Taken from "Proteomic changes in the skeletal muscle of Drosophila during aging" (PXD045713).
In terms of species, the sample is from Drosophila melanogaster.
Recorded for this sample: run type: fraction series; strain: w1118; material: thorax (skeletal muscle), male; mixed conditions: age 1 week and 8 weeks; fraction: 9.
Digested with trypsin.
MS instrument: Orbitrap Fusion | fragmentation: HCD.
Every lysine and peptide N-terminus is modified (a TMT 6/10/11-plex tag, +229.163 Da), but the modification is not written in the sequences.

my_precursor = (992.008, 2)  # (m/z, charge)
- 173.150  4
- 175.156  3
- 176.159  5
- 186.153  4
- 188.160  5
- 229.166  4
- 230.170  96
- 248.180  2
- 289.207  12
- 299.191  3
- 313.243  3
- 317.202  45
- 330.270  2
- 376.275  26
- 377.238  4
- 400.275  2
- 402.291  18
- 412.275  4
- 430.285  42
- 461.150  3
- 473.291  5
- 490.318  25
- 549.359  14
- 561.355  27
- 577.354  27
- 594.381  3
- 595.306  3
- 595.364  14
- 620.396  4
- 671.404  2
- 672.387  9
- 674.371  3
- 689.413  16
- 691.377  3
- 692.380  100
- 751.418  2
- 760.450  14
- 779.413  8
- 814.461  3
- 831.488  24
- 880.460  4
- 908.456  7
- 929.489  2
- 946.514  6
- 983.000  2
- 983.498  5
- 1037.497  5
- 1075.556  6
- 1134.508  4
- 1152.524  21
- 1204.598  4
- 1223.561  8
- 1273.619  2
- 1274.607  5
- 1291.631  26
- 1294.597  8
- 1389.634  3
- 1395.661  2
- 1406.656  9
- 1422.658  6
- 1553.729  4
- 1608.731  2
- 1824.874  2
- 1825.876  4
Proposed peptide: SLFDSEEDAAQANK (confidence 99%)
Calculated monoisotopic mass: 1981.9998 Da | Intensity explained: 90% | Bonds covered: 13 of 13 | Measured neutral mass: 1982.001 Da | Stretches of unproven order: none
Peak annotations: y1 (376.275), y2 (490.318), y3 (561.355), y4 (689.413), y5 (760.450), y6 (831.488), y7 (946.514), y8 (1075.556), y9 (1204.598), y10 (1291.631), y11 (1406.656), y12 (1553.729), b1 (317.202), b2 (430.285), b3 (577.354), b4 (692.380), b5 (779.413), b6 (908.456), b7 (1037.497), b8 (1152.524), b9 (1223.561), b10 (1294.597), b11 (1422.658), y2-NH3 (473.291), y4-H2O (671.404), y4-NH3 (672.387), y6-NH3 (814.461), y7-NH3 (929.489), y10-H2O (1273.619), y10-NH3 (1274.607), y11-NH3 (1389.634), b2-H2O (412.275), b4-H2O (674.371), b8-H2O (1134.508), a1 (289.207), a2 (402.291), a3 (549.359), a5 (751.418), a6 (880.460), parent-H2O^2 (983.000), parent-NH3^2 (983.498), internal-DSEE (461.150), whole tag (230.170)